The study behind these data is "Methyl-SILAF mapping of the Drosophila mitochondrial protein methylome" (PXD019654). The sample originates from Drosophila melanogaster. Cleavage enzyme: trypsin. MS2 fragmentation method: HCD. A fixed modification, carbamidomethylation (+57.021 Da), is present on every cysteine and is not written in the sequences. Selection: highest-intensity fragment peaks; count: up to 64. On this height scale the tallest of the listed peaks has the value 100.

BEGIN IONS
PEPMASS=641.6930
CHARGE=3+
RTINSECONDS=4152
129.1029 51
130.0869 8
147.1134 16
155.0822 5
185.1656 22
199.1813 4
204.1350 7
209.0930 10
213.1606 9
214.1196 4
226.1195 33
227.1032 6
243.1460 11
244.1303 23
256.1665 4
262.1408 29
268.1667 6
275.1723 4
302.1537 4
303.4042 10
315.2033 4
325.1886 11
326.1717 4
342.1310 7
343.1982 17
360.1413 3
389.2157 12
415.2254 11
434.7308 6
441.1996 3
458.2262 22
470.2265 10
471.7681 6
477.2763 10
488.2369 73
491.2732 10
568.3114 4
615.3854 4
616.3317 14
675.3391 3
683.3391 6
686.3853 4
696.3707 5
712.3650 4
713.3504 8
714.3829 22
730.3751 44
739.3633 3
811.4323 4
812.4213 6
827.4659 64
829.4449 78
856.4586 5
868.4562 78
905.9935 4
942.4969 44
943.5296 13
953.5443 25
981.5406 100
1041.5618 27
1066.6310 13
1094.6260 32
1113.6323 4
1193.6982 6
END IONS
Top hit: IVDRETPGLIVNKPEDK
Estimated confidence: 0.99
Monoisotopic mass: 1922.0473 Da
Mass error: +5.1 ppm
Intensity explained: 70%
Bonds covered: 11 of 16
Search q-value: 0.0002
Neutral mass: 1922.057 Da
Specificity: one end was not made by the enzyme
Stretches of unproven order: I1-V2, D3-T6, P14-E15
Fragment matches: 147.11 is y1; 262.14 is y2; 488.24 is y4; 616.33 is y5; 730.38 is y6; 829.44 is y7; 415.23 is y7^2; 471.77 is y8^2; 213.16 is b2; 714.38 is b6; 811.43 is b7; 868.46 is b8; 434.73 is b8^2; 981.54 is b9; 491.27 is b9^2; 1094.63 is b10; 1193.70 is b11; 129.10 is y1-H2O; 130.09 is y1-NH3; 244.13 is y2-H2O; 470.23 is y4-H2O; 712.37 is y6-H2O; 713.35 is y6-NH3; 812.42 is y7-NH3; 696.37 is b6-H2O; 185.17 is a2; 686.39 is a6; 953.54 is a9; 1066.63 is a10; 155.08 is internal PG; 209.09 is internal PE-H2O; 214.12 is internal VN; 227.10 is internal PE; 243.15 is internal NK; 268.17 is internal PGL; 342.13 is internal PED